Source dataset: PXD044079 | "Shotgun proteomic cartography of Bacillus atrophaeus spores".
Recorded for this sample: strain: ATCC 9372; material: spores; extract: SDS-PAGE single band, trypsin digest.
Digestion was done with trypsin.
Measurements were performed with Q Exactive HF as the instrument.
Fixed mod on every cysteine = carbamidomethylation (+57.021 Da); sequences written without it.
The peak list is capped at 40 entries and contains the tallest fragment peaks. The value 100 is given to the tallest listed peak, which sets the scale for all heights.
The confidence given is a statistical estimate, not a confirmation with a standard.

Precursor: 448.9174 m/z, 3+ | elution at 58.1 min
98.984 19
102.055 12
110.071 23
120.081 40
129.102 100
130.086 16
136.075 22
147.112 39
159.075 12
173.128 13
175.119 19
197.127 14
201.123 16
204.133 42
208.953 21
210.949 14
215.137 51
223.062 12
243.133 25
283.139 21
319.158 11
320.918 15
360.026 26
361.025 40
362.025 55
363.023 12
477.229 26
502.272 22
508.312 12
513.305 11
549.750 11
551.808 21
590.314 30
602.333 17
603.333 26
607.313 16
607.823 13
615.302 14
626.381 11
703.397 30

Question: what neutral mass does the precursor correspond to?
The neutral mass is 1343.730 Da, from (m/z − 1.00728) × 3.

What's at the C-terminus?
Lysine (K).

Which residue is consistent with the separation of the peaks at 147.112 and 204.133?
Subtraction gives 57.021, which matches the residue mass of glycine (G) (57.021).

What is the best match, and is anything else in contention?
IEVGDKIISADGK
How sure: 99%

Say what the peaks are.
147.11 (y1), 204.13 (y2), 319.16 (y3), 477.23 (y5), 590.31 (y6), 703.40 (y7), 502.27 (y10(2+)), 551.81 (y11(2+)), 243.13 (b2), 129.10 (y1-H2O), 130.09 (y1-NH3), 215.14 (a2), 102.06 (Imm-E)